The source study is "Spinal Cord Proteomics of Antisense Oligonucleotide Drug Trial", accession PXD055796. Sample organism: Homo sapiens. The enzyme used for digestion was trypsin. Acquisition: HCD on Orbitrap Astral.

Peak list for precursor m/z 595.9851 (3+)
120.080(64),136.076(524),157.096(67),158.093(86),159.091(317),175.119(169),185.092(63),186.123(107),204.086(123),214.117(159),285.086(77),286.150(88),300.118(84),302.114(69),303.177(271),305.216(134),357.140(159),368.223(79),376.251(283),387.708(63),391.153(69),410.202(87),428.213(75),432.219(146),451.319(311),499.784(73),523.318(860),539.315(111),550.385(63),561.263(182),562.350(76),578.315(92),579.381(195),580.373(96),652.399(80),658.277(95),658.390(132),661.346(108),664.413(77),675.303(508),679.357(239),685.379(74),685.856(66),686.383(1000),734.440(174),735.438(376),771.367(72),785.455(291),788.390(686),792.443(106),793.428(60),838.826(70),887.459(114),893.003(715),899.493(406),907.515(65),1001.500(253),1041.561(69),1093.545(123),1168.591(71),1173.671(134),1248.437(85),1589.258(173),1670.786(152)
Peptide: (+304.21)-AFYVNVLNEEQR
Assignment confidence: 99%
Could also be: none found
Mods: a TMTpro tag on the N-terminus | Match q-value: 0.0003 | Protein: Catalase (CAT, P04040) | Protein positions: 445-456 | Taxon: Homo sapiens | Neutral mass: 1784.933 Da | Order taken from the database: none
What each peak is: 120.080 (immonium F) | 136.076 (immonium Y) | 158.093 (y1-NH3) | 175.119 (y1) | 186.123 (int VN-CO) | 214.117 (int VN) | 286.150 (y2-NH3) | 303.177 (y2) | 305.216 (tag ion) | 376.251 (b1) | 432.219 (y3) | 523.318 (b2) | 561.263 (y4) | 658.277 (y5-NH3) | 658.390 (a3) | 675.303 (y5) | 686.383 (b3) | 771.367 (y6-NH3) | 785.455 (b4) | 788.390 (y6) | 887.459 (y7) | 899.493 (b5) | 1001.500 (y8)